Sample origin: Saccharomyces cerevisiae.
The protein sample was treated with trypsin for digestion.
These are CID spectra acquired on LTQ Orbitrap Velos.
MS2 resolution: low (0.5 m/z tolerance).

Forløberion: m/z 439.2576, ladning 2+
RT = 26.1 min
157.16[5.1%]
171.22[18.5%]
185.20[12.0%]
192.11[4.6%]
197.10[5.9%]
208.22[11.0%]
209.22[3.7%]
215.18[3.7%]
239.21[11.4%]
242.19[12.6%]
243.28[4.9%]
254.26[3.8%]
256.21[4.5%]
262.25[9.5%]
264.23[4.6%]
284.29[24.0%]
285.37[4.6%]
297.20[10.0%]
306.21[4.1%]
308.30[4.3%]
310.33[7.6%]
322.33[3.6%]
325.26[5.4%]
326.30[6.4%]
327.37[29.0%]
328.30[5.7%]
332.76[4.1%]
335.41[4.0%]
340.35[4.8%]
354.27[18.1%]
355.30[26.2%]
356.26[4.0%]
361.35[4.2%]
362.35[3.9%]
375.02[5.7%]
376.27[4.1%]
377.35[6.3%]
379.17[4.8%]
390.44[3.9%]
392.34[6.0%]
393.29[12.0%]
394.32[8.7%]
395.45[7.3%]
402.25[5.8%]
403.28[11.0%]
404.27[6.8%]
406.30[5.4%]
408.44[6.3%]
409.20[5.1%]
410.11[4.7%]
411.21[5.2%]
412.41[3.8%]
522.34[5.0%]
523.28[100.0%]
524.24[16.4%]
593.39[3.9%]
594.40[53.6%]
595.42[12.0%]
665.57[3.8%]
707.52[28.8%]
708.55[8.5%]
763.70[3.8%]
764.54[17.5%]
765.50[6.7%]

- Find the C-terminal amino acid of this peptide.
  Lysine, i.e. K.

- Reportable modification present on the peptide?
  Yes, namely a heavy SILAC label on K9.

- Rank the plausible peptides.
  LGLAPEGSK[+6.0201], 99%

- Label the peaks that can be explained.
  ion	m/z
y3+	297.20
y5+	523.28
y5++	262.25
y6+	594.40
y7+	707.52
y7++	354.27
y8+	764.54
b2+	171.22
b3+	284.29
b4+	355.30
a3+	256.21
b4+ M+1	356.26
y5+ M+1	524.24
y6+ M+1	595.42
y7+ M+1	708.55
y8+ M+1	765.50

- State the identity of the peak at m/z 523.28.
  The peak at m/z 523.28 belongs to y5+, i.e. the last 5 residues (PEGSK), charge 1+.

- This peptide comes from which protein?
  Sterol 24-C-methyltransferase ERG6 (ERG6, P25087), residues 327 to 335.